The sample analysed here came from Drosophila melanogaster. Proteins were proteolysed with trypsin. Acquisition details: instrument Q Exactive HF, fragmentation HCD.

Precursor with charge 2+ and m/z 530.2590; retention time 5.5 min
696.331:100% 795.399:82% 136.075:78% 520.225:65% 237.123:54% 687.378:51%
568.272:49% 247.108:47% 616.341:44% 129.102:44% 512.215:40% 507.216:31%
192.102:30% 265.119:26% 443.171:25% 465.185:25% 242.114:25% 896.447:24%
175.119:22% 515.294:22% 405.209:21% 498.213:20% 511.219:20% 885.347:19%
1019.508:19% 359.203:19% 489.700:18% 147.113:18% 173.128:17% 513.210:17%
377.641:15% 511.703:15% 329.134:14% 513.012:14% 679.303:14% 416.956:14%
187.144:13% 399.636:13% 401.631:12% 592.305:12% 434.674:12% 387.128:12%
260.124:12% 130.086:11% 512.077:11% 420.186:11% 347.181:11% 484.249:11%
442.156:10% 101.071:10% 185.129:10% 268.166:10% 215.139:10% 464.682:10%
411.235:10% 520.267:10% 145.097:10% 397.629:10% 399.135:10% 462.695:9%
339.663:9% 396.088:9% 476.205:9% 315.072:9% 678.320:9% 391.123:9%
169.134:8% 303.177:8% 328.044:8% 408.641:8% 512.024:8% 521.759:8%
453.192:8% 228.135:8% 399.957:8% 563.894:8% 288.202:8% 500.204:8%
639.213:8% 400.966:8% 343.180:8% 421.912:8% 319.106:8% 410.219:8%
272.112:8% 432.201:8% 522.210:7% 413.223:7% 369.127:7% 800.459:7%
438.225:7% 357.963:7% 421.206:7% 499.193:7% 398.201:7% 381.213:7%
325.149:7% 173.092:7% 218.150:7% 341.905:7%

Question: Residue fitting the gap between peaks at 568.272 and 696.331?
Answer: For a gap of 128.059, the match is glutamine (Q), with residue mass 128.059.

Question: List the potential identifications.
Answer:
* YTVQYTER: very strong, 99%

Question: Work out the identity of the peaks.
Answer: 101.071 immonium Q, 136.075 immonium Y, 175.119 y1, 237.123 a2, 247.108 b2-H2O, 265.119 b2, 339.663 y5-H2O^2, 398.201 y6^2, 405.209 y3, 568.272 y4, 678.320 y5-H2O, 679.303 y5-NH3, 696.331 y5, 795.399 y6, 896.447 y7